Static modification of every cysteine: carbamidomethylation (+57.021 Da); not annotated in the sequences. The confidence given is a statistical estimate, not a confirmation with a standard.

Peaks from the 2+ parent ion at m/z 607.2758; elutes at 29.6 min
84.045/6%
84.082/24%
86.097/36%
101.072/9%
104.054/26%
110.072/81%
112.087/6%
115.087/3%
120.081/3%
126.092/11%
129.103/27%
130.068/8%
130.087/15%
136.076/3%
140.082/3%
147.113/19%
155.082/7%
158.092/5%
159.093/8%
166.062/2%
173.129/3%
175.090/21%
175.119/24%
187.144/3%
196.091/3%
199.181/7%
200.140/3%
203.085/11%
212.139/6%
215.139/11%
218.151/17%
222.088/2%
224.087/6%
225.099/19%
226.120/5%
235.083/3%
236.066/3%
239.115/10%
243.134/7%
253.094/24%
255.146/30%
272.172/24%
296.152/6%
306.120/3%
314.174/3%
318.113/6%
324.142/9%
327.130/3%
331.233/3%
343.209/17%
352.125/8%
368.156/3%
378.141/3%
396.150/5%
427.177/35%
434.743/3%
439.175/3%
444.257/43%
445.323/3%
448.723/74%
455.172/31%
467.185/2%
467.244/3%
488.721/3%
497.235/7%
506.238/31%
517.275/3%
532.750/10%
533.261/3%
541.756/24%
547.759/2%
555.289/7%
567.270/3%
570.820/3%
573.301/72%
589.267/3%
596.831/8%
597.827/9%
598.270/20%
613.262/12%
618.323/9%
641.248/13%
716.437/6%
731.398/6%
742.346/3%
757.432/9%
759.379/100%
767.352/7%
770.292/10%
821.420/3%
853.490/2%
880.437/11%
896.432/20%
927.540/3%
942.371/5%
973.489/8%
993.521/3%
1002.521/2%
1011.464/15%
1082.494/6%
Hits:
1. MADHWETAPR, probability 99%
Mods: none; Molecular formula: C52H76N16O16S; Mass error: +2.0 ppm; Explained intensity: 66%; Bond coverage: 9 of 9; Protein match: YLP motif-containing protein 1 (YLPM1, P49750); Location: 1983-1992; Observed mass: 1212.537 Da; Order not fixed by the main ion series: none
Annotation:
175.119 y1
272.172 y2
343.209 y3
444.257 y4
573.301 y5
759.379 y6
896.432 y7
448.723 y7^2
1011.464 y8
506.238 y8^2
1082.494 y9
541.756 y9^2
203.085 b2
318.113 b3
455.172 b4
641.248 b5
770.292 b6
942.371 b8
158.092 y1-NH3
255.146 y2-NH3
555.289 y5-H2O
742.346 y6-NH3
497.235 y8-H2O^2
532.750 y9-H2O^2
175.090 a2
427.177 a4
598.270 parent-H2O^2
225.099 int DH-CO
253.094 int DH
439.175 int DHW
84.045 Imm-E-H2O
104.054 Imm-M
110.072 Imm-H
112.087 Imm-R-NH3
159.093 Imm-W

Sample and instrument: Source species: Homo sapiens. Digestion enzyme: trypsin. The fragments were produced by HCD.